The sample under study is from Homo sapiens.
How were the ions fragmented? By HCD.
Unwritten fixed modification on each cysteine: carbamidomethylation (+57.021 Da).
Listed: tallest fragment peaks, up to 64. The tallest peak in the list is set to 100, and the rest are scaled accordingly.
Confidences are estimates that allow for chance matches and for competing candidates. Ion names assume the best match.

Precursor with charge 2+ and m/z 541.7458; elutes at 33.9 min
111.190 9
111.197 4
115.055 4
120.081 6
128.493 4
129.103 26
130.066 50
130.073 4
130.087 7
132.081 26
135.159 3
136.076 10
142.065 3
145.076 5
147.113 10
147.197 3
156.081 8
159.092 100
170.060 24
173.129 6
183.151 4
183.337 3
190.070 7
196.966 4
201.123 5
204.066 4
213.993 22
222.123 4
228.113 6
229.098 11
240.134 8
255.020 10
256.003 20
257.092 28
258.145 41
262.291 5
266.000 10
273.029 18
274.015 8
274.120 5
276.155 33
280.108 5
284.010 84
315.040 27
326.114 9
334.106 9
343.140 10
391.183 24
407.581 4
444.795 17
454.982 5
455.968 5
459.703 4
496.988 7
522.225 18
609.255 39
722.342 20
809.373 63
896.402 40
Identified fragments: 147.11 (y_1 +K) | 276.16 (y_2 +E) | 391.18 (y_3 +D) | 522.23 (y_4 +M) | 609.26 (y_5 +S) | 722.34 (y_6 +L) | 809.37 (y_7 +S) | 896.40 (y_8 +S) | 274.12 (b_2 +WS) | 129.10 (y_1-18) | 130.09 (y_1-17) | 258.15 (y_2-18) | 343.14 (b_3-18) | 173.13 (int(SL-28)) | 201.12 (int(SL)) | 334.11 (int(SMD)) | 159.09 (W immonium)
Assignment: WSSLSMDEK, probability 99%
Formula: C46H71N11O17S; Calculated monoisotopic mass: 1081.4750 Da; Matched intensity: 48%; Cleavages seen: 8 of 8; Protein's organism: Homo sapiens; Order not shown by the fragments: none